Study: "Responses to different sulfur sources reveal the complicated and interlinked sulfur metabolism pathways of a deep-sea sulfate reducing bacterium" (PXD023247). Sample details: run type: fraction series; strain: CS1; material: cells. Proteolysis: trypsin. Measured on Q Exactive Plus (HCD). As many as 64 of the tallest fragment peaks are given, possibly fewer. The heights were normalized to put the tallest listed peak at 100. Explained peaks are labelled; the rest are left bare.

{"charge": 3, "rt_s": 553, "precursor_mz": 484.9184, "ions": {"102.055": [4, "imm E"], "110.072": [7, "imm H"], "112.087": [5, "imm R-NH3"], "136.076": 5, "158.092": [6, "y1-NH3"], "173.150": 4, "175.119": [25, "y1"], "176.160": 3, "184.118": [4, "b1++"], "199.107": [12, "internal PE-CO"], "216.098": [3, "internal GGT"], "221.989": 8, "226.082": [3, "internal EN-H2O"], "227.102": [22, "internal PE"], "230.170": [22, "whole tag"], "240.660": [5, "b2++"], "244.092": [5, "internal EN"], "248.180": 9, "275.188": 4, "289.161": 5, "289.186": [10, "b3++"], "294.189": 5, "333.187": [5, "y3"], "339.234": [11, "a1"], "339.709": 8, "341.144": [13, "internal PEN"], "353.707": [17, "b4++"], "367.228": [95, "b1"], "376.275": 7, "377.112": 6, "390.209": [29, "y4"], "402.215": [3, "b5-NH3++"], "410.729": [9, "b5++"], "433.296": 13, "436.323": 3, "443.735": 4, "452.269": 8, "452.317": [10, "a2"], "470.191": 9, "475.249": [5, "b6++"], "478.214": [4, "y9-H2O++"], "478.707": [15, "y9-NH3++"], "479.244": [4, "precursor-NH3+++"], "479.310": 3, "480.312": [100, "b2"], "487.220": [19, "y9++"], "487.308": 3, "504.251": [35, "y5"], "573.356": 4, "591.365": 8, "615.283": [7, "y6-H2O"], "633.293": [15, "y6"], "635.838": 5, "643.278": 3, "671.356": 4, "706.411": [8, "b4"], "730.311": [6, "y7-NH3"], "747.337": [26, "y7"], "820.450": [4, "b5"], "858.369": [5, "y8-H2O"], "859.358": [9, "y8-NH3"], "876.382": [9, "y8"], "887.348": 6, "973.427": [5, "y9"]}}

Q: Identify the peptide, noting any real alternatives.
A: (tmt)-HLPENENGGTR
Conf.: secure

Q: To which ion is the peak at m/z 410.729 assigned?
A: m/z 410.729, ion b5++, the first 5 residues (HLPEN), charge 2+.

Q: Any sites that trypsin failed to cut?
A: Missed sites: 0.

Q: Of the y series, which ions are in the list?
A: y1, y3, y4, y5, y6, y7, y8 and y9.

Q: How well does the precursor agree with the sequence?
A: Theory gives m/z 484.9179; the error is then +0.9 ppm.